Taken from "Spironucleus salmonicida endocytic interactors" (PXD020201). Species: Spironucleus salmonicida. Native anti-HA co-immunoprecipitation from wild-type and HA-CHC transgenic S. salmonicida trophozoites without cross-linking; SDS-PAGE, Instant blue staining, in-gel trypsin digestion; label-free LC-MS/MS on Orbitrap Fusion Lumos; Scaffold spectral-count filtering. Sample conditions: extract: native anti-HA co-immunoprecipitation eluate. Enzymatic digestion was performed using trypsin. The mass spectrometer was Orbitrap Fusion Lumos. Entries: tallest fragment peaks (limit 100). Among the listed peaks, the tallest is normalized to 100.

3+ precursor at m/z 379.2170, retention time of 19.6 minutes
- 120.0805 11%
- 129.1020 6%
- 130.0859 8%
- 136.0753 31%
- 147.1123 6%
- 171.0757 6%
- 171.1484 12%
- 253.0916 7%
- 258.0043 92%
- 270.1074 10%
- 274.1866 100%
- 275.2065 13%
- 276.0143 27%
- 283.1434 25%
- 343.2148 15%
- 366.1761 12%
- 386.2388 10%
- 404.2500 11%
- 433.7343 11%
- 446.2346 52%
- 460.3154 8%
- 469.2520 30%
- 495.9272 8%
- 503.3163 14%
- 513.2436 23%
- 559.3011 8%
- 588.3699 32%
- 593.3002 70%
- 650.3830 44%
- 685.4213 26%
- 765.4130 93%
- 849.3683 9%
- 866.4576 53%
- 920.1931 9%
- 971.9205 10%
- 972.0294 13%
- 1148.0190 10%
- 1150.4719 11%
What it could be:
1. VVATDFVEKK 0.99
Modified residues: none | Calculated monoisotopic mass: 1134.6285 Da | Share of listed intensity explained: 34% | Bond coverage: 8 of 9 | Protein: Intraflagellar transport protein 88 (SS50377_13051, V6LRK5) | Protein positions: 466-475 | Organism: Spironucleus salmonicida | Measured neutral mass: 1134.629 Da
Peak identities: y1 (147.11); y2 (275.21); y3 (404.25); y4 (503.32); y5 (650.38); y6 (765.41); y7 (866.46); y7++ (433.73); y8++ (469.25); y1-H2O (129.10); y1-NH3 (130.09); y3-H2O (386.24); a2 (171.15); immonium F (120.08)